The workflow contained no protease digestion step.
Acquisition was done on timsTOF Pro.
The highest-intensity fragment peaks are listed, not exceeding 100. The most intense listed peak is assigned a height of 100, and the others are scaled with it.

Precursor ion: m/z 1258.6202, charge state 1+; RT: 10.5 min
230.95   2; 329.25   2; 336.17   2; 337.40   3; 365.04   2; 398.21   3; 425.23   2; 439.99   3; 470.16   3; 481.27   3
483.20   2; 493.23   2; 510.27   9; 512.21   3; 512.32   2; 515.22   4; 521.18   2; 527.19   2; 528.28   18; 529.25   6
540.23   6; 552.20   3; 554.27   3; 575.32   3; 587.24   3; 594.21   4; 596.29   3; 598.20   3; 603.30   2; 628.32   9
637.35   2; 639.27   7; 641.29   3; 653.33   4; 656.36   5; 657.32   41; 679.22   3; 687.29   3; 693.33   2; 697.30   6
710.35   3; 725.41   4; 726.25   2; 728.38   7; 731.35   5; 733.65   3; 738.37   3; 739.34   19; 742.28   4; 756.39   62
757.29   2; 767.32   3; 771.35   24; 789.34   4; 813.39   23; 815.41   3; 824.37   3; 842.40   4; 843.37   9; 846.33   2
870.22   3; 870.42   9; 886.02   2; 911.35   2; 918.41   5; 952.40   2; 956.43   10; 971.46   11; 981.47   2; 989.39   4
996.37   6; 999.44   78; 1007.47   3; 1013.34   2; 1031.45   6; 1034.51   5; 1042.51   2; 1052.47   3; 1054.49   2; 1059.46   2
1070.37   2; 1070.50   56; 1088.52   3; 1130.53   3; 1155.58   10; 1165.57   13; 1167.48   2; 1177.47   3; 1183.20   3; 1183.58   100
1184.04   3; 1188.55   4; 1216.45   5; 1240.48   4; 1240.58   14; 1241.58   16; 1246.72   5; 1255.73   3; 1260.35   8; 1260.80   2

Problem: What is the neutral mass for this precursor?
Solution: The value is 1257.613 Da, the product of (m/z − 1.00728) and 1.

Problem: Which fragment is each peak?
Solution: {"1183.58": "b12", "756.39": "b7", "1070.50": "b11", "657.32": "b6", "528.28": "b5", "1241.58": "precursor-NH3", "1165.57": "b12-H2O", "1155.58": "a12", "870.42": "b9", "1031.45": "y11", "731.35": "y8", "1130.53": "y12", "738.37": "b7-H2O", "1042.51": "a11"}

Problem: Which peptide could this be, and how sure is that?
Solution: KVNADEVGGEALG
Confidence: 99%

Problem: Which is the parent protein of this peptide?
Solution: Beta-globin (Hbbt1, A8DUK2), residues 18 to 30 (other genes whose proteins hold it: 1).